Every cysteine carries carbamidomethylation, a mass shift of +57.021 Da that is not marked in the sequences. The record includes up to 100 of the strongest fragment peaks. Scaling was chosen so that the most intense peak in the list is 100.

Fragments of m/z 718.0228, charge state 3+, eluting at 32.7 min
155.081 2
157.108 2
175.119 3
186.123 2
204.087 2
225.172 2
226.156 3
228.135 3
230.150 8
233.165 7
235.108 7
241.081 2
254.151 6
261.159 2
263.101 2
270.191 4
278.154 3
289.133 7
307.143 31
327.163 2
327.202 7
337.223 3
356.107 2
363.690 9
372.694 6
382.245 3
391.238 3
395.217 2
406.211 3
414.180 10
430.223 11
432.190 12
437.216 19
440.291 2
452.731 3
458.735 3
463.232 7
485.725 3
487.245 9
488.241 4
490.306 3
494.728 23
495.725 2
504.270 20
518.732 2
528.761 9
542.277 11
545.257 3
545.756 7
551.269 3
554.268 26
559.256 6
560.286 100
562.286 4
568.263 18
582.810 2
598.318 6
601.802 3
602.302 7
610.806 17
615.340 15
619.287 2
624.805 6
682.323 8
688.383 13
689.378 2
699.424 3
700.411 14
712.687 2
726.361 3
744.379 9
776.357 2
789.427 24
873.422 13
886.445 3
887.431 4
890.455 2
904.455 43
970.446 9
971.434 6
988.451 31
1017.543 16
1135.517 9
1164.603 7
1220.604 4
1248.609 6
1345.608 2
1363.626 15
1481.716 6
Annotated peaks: int PG (155.08), int GK (186.12), int KP (226.16), int TK (230.15), int FI-CO (233.17), int DF-CO (235.11), int PGV (254.15), int FI (261.16), int DF (263.10), b2 (270.19), y2-H2O (289.13), y2 (307.14), int TKP (327.20), b6-H2O^2 (363.69), b6^2 (372.69), int KPGV (382.25), y7^2 (395.22), y3 (406.21), int PGVC (414.18), b3 (430.22), b7^2 (437.22), y8^2 (452.73), y4 (463.23), b8-H2O^2 (485.73), b4 (487.25), b8^2 (494.73), b9-H2O^2 (559.26), y5 (560.29), b9^2 (568.26), y10^2 (582.81), b5-NH3 (598.32), b5 (615.34), b10^2 (624.81), b11^2 (682.32), y6 (688.38), b6-H2O (726.36), b6 (744.38), y7 (789.43), b7 (873.42), y8-H2O (886.45), y8-NH3 (887.43), y8 (904.46), b8-H2O (970.45), b8-NH3 (971.43), b8 (988.45), y9 (1017.54), b9 (1135.52), y10 (1164.60), a10 (1220.60), b10 (1248.61), b11-H2O (1345.61), b11 (1363.63)
Best hit: RLCGKEEDFIDTKPGVCK
Chance of being right: 0.99
Next best: none close
Modified residues: only the fixed ones
Chemical formula: C91H150N26O30S2
Precursor mass error: +0.6 ppm
Explained intensity: 75%
Species: Dreissena polymorpha
Measured neutral mass: 2151.047 Da
Residues the ladder does not order: R1-L2, C17-K18

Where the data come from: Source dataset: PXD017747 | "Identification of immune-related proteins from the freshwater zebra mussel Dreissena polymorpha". Sample source (organism): Dreissena polymorpha. Protease for the digest: trypsin. What were the spectra measured on? Q Exactive HF.